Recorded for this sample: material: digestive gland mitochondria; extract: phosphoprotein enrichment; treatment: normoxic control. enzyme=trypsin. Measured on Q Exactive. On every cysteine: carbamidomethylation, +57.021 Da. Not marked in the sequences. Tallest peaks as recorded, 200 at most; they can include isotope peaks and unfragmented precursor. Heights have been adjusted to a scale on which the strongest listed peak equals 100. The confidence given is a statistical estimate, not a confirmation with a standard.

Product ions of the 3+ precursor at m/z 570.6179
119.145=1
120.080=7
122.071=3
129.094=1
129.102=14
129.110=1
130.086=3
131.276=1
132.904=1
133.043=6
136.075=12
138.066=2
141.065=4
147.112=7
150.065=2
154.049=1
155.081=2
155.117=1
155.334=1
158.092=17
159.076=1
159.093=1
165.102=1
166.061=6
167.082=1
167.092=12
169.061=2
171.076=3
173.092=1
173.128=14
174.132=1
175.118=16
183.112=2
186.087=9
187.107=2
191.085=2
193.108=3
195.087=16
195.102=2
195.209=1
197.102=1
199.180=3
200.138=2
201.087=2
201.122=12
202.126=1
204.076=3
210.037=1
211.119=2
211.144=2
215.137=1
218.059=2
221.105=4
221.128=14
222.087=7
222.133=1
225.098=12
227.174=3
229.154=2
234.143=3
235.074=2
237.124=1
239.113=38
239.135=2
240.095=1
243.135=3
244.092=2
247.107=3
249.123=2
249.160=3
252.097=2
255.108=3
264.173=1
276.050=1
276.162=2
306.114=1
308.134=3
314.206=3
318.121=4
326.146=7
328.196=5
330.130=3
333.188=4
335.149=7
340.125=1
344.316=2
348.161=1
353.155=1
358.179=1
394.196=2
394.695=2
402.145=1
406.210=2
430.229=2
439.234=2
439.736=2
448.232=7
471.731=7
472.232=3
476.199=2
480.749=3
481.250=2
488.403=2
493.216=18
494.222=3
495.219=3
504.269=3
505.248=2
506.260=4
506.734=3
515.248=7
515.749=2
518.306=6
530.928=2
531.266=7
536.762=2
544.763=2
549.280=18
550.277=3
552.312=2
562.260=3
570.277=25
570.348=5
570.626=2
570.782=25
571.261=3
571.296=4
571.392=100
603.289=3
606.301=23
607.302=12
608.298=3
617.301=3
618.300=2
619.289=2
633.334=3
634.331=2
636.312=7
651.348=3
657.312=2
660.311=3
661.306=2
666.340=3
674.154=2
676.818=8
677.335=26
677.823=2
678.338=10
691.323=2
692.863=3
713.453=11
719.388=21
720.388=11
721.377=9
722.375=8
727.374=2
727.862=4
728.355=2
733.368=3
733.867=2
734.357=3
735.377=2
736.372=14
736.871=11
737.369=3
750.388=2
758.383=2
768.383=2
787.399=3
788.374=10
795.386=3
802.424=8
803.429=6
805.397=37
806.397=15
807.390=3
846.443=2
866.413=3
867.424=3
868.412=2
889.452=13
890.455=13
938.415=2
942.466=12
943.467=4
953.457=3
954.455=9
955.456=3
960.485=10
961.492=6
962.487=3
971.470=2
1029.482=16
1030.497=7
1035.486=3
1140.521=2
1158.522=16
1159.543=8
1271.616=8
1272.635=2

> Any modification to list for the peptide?
No modifications to list.

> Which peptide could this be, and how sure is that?
* THSLLESHQQTLCR (prob. 99%)

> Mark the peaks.
immonium C(cam): 133.043
y1-NH3: 158.092
y1-NH3 isotope: 159.093
int. SL-CO: 173.128
int. SL-CO isotope: 174.132
y1: 175.118
int. SL-H2O: 183.112
int. HS-CO: 197.102
int. LL-CO: 199.180
int. SL: 201.122
int. SL isotope: 202.126
a2: 211.119
int. TL: 215.137
b2-H2O: 221.105
int. HS: 225.098
int. LL: 227.174
b2: 239.113
int. LE: 243.135
b3-H2O: 308.134
int. SLL: 314.206
y2-NH3: 318.121
b3: 326.146
y2: 335.149
int. SHQ: 353.155
y6-H2O 2+: 394.196
b4: 439.234
y3: 448.232
y7 2+: 471.731
y7 2+ isotope: 472.232
y8-NH3 2+: 506.734
y8 2+: 515.248
y8 2+ isotope: 515.749
y4-H2O: 531.266
y4: 549.280
b5: 552.312
y10 2+: 636.312
y5-NH3: 660.311
y5: 677.335
y5 isotope: 678.338
y12-NH3 2+: 727.862
y12 2+: 736.372
y12 2+ isotope: 736.871
y12 2+ 2nd isotope: 737.369
b7: 768.383
y6-NH3: 788.374
y6: 805.397
y6 isotope: 806.397
y7: 942.466
y7 isotope: 943.467
y8: 1029.482
y9-H2O: 1140.521
y9: 1158.522
y10: 1271.616